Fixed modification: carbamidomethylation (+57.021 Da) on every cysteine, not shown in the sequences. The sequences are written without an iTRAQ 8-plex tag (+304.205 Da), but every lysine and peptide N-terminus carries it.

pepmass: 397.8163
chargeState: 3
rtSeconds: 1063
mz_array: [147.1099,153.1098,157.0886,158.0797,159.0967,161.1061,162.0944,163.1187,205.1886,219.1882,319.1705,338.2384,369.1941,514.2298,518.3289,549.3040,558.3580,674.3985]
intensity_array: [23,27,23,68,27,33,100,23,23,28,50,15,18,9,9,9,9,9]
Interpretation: no peptide assigned
Observed mass: 1190.427 Da

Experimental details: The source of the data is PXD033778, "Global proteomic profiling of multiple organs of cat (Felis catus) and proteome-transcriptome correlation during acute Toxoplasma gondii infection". The sample under study is from Felis catus. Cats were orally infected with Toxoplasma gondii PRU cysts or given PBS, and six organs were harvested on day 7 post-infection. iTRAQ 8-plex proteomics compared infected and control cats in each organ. The proteins were cleaved with trypsin. The spectra were recorded on TripleTOF 5600.